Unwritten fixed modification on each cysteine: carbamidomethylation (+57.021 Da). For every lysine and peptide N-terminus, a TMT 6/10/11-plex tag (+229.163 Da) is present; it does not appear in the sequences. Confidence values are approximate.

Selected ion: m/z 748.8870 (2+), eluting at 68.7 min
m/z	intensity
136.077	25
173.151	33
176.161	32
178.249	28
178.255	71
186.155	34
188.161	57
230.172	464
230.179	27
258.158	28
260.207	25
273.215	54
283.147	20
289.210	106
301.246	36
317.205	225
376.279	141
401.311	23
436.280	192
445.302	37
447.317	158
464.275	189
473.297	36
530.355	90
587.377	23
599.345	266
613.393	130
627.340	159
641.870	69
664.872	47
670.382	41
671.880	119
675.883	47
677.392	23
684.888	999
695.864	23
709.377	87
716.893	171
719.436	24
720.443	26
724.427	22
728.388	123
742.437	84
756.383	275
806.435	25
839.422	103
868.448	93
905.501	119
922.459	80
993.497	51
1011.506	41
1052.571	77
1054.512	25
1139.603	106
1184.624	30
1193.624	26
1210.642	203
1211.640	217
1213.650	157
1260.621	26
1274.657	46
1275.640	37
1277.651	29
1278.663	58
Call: SFYEM[+15.9949]M[+15.9949]AK, 99%
Mods: oxidation on M5 and oxidation on M6
Chemical formula: C61[13C]8H107N11[15N]2O19S2
Intensity explained: 42%
Bonds covered: 6 of 7
Taxon: Desulfitobacterium hafniense
Order not shown by the fragments: none
Ion assignments:
| m/z | ion |
|---|---|
| 136.077 | immonium Y |
| 230.172 | tag ion |
| 289.210 | a(1) |
| 317.205 | b(1) |
| 376.279 | y(1) |
| 436.280 | a(2) |
| 447.317 | y(2) |
| 464.275 | b(2) |
| 530.355 | y(3)-CH4SO |
| 599.345 | a(3) |
| 627.340 | b(3) |
| 677.392 | y(4)-CH4SO |
| 716.893 | p-CH4SO++ |
| 728.388 | a(4) |
| 756.383 | b(4) |
| 806.435 | y(5)-CH4SO |
| 839.422 | b(5)-CH4SO |

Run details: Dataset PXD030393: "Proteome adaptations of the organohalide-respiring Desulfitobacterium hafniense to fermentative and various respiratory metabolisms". The sample is from Desulfitobacterium hafniense DCB-2. For digestion, trypsin was used. The spectra come from Orbitrap Fusion Lumos, and fragmentation was by HCD.